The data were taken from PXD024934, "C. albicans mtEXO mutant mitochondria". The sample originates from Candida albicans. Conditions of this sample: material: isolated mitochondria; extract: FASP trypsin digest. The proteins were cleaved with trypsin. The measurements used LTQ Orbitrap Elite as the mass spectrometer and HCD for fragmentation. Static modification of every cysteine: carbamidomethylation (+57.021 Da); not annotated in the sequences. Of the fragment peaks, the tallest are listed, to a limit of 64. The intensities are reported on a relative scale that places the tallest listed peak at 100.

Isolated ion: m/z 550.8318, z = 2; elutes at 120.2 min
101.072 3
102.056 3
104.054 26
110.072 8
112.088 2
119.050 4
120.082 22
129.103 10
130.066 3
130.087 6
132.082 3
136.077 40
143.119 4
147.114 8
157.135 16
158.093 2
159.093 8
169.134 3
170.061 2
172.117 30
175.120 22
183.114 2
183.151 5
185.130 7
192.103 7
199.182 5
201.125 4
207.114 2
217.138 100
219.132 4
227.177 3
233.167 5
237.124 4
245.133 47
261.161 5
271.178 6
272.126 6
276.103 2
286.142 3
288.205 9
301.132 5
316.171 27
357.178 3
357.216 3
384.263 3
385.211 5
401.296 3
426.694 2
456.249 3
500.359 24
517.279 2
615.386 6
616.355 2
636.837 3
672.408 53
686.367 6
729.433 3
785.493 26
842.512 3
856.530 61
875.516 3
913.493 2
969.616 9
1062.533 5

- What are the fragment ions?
  175.120 (y1) | 288.205 (y2) | 500.359 (y4) | 615.386 (y5) | 672.408 (y6) | 785.493 (y7) | 856.530 (y8) | 969.616 (y9) | 245.133 (b2) | 316.171 (b3) | 158.093 (y1-NH3) | 271.178 (y2-NH3) | 384.263 (y3-NH3) | 217.138 (a2) | 157.135 (internal LA-CO) | 185.130 (internal LA) | 199.182 (internal IL-CO) | 227.177 (internal IL) | 272.126 (internal GDV) | 286.142 (internal IGD) | 357.178 (internal AIGD) | 385.211 (internal IGDV) | 104.054 (Imm-M) | 112.088 (Imm-R-NH3)

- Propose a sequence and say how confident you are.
  MLAIGDVILR
Confidence: almost certain

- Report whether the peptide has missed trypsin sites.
  None present.

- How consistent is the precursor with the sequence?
  Error in ppm: +6.1 (calculated m/z 550.8285).